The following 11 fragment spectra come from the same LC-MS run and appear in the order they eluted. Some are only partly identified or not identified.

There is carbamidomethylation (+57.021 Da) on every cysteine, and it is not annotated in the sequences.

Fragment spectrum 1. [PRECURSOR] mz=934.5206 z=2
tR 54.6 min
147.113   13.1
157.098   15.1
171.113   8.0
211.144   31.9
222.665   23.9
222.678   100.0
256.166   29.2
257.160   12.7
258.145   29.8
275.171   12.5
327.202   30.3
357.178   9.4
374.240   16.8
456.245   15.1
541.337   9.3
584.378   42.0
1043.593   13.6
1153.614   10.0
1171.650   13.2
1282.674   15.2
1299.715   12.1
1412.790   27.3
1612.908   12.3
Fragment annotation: 147.113: y1+ +K, 275.171: y2+ +Q, 374.240: y3+ +V, 584.378: y5+ +PL, 157.098: b2+ +GV, 256.166: b3+ +V, 327.202: b4+ +A, 456.245: b5+ +E, 257.160: y2-H2O+, 258.145: y2-NH3+, 1153.614: y10-NH3+, 171.113: internal VA, 211.144: internal PL
Leading candidate: GVVAEIQQDKNTPLVQK with an M+1 precursor [98%]

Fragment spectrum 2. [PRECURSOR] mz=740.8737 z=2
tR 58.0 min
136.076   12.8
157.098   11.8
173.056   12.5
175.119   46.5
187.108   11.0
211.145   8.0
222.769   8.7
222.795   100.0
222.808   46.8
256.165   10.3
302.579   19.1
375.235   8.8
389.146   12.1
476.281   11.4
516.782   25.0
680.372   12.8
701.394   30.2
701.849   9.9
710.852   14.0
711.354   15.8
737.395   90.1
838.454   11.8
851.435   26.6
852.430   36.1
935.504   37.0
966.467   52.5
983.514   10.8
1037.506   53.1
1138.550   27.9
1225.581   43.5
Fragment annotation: 175.119: y1+ +R, 375.235: y3+ +SI, 476.281: y4+ +T, 680.372: y6+ +GF, 737.395: y7+ +G, 852.430: y8+ +N(+0.98), 966.467: y9+ +N, 1037.506: y10+ +A, 1138.550: y11+ +T, 1225.581: y12+ +S, 157.098: b2+ +GV, 256.165: b3+ +V, 173.056: internal N(+0.98)G, 187.108: internal VS
Leading candidate: GVVSTANN(+0.98)GGFTSIR [80%] / GVVSTAN(+0.98)NGGFTSIR [15%]
These differ only in where the modification sits.

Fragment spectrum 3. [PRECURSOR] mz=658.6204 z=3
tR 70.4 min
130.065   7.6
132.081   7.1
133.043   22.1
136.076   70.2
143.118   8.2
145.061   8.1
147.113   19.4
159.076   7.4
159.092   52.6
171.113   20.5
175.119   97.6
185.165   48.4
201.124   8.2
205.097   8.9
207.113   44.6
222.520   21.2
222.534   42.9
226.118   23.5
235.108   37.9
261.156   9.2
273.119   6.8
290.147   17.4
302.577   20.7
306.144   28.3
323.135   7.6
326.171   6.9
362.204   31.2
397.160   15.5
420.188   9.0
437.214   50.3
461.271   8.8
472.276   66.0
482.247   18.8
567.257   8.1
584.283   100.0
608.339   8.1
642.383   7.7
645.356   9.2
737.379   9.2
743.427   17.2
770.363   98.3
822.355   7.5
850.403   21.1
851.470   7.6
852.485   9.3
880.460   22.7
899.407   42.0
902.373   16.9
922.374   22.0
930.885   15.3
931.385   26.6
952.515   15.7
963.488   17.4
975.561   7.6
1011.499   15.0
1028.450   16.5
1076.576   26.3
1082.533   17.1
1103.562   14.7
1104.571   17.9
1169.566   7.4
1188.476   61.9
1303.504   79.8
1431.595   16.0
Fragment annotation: 175.119: y1+ +R, 290.147: y2+ +D, 437.214: y3+ +F, 584.283: y4+ +F, 770.363: y5+ +W, 899.407: y6+ +E, 1028.450: y7+ +E, 1188.476: y8+ +C, 1303.504: y9+ +D, 1431.595: y10+ +K, 902.373: y14++, 930.885: y15++ +G, 171.113: b2+ +IG, 273.119: y2-NH3+, 420.188: y3-NH3+, 567.257: y4-NH3+, 922.374: y15-NH3++, 143.118: a2+, 145.061: internal GS, 133.043: immonium C(cam), 159.092: immonium W, 931.385: y15++ 13C
Leading candidate: IGSGNNKDCEEWFFDR [99%]
Mass error: +1.0 ppm

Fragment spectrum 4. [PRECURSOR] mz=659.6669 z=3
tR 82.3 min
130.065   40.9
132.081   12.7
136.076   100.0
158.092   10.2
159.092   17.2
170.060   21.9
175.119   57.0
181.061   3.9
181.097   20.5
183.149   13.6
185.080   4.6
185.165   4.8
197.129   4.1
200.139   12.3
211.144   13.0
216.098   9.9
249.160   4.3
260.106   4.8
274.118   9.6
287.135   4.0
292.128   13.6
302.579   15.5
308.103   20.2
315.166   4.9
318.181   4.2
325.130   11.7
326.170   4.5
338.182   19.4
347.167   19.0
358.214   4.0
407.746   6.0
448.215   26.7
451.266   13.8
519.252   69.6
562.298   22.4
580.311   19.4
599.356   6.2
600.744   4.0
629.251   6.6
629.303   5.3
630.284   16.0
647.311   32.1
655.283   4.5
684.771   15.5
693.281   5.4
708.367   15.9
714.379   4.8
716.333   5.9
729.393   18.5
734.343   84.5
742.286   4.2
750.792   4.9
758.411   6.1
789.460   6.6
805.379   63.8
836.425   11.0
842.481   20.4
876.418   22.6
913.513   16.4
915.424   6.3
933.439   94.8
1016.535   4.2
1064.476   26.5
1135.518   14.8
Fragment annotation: none
Leading candidate: no confident match

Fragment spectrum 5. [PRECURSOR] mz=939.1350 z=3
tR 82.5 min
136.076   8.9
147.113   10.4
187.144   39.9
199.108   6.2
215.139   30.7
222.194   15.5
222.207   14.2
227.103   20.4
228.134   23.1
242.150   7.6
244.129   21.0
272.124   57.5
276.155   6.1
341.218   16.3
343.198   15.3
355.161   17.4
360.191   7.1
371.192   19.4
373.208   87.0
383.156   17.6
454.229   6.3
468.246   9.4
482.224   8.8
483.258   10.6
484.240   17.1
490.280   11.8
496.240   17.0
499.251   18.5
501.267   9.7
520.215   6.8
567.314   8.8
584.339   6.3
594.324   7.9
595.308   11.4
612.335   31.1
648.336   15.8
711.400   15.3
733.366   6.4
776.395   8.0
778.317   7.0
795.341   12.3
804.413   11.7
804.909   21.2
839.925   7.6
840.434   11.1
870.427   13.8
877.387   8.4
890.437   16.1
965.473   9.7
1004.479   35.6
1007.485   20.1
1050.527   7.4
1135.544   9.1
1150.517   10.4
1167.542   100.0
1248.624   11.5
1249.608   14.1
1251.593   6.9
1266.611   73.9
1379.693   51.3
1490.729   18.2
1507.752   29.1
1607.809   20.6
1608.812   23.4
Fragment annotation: 490.280: y4+, 733.366: y6+ +QD, 870.427: y7+ +H, 1007.485: y8+ +H, 1135.544: y9+ +Q, 1248.624: y10+ +L, 1607.809: y13+ +PYV, 804.413: y13++, 839.925: y14++ +A, 215.139: b2+ +TL, 187.144: a2+, 136.076: immonium Y, 804.909: y13++ 13C, 840.434: y14++ 13C, 1608.812: y13+ 13C
Leading candidate: TLVTDGEGLSYAPYVLQHHQDALMR with an M+1 precursor [90%]

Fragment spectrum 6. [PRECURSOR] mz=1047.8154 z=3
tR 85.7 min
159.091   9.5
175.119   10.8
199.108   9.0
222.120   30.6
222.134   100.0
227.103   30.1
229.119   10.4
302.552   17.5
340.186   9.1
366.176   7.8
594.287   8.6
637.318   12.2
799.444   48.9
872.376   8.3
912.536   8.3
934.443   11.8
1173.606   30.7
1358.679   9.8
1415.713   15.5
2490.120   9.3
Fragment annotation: 175.119: y1+ +R, 799.444: y6+, 912.536: y7+ +L, 1173.606: y9+ +TC, 1358.679: y11+ +GQ, 1415.713: y12+ +G, 229.119: b2+ +VE, 594.287: b5+ +VHE, 872.376: b7+ +YD, 366.176: internal EVH, 159.091: immonium W
Leading candidate: VEVHEYDMSEKDDFGGQTCLPVWELR with an M+2 precursor [90%]

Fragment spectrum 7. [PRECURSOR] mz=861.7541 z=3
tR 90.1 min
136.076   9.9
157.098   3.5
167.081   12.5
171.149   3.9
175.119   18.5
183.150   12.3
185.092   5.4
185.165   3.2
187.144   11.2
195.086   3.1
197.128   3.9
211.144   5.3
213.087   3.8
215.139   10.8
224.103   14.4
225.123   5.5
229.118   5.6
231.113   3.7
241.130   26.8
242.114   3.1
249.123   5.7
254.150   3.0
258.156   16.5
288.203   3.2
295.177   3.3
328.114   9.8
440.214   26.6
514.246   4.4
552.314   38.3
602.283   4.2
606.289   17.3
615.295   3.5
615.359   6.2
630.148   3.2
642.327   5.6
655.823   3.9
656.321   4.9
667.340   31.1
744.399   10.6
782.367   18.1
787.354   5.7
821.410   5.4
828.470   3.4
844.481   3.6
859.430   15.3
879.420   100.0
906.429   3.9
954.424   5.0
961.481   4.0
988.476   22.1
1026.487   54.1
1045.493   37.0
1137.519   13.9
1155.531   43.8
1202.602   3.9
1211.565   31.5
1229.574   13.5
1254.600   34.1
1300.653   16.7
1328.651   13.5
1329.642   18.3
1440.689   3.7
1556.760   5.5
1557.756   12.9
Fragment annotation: 175.119: y1+ +R, 288.203: y2+ +I, 552.314: y4+ +YT, 667.340: y5+ +D, 782.367: y6+ +D, 879.420: y7+ +P, 440.214: y7++, 1026.487: y8+ +F, 1155.531: y9+ +E, 1254.600: y10+ +V, 1440.689: y12+ +SV, 258.156: b2+ +TR, 615.359: b5+ +PLF, 744.399: b6+ +E, 859.430: b7+ +D, 988.476: b8+ +E, 1045.493: b9+ +G, 1229.574: b11+ +PS, 615.295: b11++, 1328.651: b12+ +V, 1556.760: b14+ +VE, 1137.519: y9-H2O+, 241.130: b2-NH3+, 514.246: b9-H2O++, 1211.565: b11-H2O+, 606.289: b11-H2O++, 655.823: b12-H2O++, 656.321: b12-NH3++, 1300.653: a12+, 157.098: internal PS-CO, 167.081: internal PS-H2O, 183.150: internal PL-CO, 185.092: internal PS, 187.144: internal TI-CO, 197.128: internal TI-H2O, 211.144: internal PL, 213.087: internal PD, 215.139: internal TI, 224.103: internal GPS-H2O, 229.118: internal VE, 242.114: internal GPS, 328.114: internal PDD, 602.283: internal PLFED, 136.076: immonium Y, 1557.756: b14+ 13C
Leading candidate: TRPLFEDEGPSVVEFPDDYTIR with an M+1 precursor [99%]

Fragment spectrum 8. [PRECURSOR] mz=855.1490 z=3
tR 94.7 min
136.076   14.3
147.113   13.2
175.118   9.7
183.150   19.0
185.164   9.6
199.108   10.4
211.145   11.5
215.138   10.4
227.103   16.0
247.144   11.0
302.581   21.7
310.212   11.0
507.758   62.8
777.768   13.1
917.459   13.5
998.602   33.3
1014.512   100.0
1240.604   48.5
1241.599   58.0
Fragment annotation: 147.113: y1+ +K, 917.459: y8+, 1014.512: y9+ +P, 507.758: y9++, 1240.604: y11+ +PE, 247.144: b2+ +VF, 998.602: b10+, 183.150: internal PL-CO, 199.108: internal PE-CO, 211.145: internal PL, 215.138: internal TL, 227.103: internal PE, 310.212: internal PVL, 1241.599: y11+ 13C
Leading candidate: VFGKPVLLSGPLLPEPPNSTLEEK with an M+2 precursor [90%]

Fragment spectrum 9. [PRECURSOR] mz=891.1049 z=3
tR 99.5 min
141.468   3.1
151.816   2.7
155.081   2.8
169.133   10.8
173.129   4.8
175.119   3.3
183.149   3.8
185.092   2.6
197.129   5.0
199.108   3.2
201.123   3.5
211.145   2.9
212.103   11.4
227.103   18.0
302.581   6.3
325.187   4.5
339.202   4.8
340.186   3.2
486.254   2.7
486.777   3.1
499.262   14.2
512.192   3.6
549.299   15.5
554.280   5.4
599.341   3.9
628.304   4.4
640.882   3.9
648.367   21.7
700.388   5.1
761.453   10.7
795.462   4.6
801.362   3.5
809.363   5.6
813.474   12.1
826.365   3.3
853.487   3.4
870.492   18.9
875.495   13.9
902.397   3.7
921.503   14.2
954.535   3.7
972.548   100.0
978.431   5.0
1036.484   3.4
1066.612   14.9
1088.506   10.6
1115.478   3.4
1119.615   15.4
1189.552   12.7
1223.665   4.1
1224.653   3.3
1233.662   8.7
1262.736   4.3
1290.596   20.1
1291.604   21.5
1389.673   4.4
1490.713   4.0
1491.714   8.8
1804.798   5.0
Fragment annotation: 175.119: y1+ +R, 549.299: y5+, 648.367: y6+ +V, 761.453: y7+ +I, 875.495: y8+ +N, 972.548: y9+ +P, 486.777: y9++, 1119.615: y10+ +F, 1233.662: y11+ +N, 954.535: y9-H2O+, 173.129: internal SL-CO, 183.149: internal PL-CO, 201.123: internal SL, 211.145: internal PL, 212.103: internal PN, 325.187: internal PNI, 339.202: internal PLQ
Leading candidate: ASDPLQSMHDINQNFPNIVSSLSR with an M+1 precursor [90%]

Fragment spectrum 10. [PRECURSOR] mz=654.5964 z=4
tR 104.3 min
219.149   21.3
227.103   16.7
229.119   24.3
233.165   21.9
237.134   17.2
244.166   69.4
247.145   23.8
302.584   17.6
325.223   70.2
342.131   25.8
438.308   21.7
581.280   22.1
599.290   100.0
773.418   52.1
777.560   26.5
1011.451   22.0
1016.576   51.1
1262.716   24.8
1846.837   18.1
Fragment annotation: 244.166: y2+ +PK, 1016.576: y9+, 1262.716: y11+ +FV, 237.134: b2+ +VH, 599.290: b5+ +FTN, 1011.451: b9+, 581.280: b5-H2O+, 219.149: internal VF-CO, 227.103: internal PE, 229.119: internal EV, 247.145: internal VF, 325.223: internal PVK, 342.131: internal PED, 438.308: internal PVKI
Leading candidate: VHFTNPEDAIEVFVDGYPVKIPK with an M+1 precursor [90%]

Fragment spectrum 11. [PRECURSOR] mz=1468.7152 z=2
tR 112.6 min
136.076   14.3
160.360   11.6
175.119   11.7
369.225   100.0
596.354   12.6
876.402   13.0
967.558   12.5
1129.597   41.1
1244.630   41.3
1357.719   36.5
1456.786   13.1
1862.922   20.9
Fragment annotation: 175.119: y1+ +R, 369.225: y3+ +PP, 596.354: y6+ +GAV, 1129.597: y11+, 1244.630: y12+ +D, 1357.719: y13+ +L, 1456.786: y14+ +V, 1862.922: y17+ +YDQ, 136.076: immonium Y
Leading candidate: YIPSNTFSYYDQVLDTTAM(+15.99)LGAVPPR with an M+1 precursor [90%]

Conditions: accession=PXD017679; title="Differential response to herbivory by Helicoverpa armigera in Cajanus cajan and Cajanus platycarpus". The sample under study is from Cajanus cajan. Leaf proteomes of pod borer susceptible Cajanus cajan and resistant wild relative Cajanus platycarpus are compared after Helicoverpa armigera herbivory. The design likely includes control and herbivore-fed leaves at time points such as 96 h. The sample: material: leaf. Digestion was done with trypsin. The instrument was Q Exactive HF.